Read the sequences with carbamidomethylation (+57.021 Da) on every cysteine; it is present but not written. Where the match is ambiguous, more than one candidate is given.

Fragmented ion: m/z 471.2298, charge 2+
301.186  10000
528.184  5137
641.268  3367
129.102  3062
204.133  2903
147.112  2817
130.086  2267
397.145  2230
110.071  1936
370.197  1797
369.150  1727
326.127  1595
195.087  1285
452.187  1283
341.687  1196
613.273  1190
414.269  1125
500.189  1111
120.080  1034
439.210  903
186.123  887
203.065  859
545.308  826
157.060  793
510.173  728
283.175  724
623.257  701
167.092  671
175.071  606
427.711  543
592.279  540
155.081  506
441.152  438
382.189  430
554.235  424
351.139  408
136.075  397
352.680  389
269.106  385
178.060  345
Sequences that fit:
1. SDGHMIPGK (secure, 99%)
Formula: C39H64N12O13S | Calculated monoisotopic mass: 940.4437 Da | Cleavages seen: 8 of 8 | Order not shown by the fragments: none
Annotated peaks:
- y1, 147.11
- y2, 204.13
- y3, 301.19
- y4, 414.27
- y5, 545.31
- y6++, 341.69
- y7++, 370.20
- y8++, 427.71
- b2, 203.07
- b4, 397.15
- b5, 528.18
- b6, 641.27
- y1-H2O, 129.10
- y1-NH3, 130.09
- y2-H2O, 186.12
- y3-H2O, 283.18
- b5-H2O, 510.17
- b6-H2O, 623.26
- a2, 175.07
- a4, 369.15
- a5, 500.19
- a6, 613.27
- internal PG, 155.08
- internal GH-CO, 167.09
- internal GH, 195.09
- internal HM, 269.11
- internal GHM, 326.13
- internal HMI, 382.19
- internal GHMI, 439.21
- internal DGHM, 441.15
- Imm-H, 110.07

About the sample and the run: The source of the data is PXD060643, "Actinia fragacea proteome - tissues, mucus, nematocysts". The material is from Actinia fragacea. Experimental condition: extract: SDT buffer protein extract, trypsin digest. Proteolysis was carried out with trypsin. The spectra were recorded on Q Exactive HF.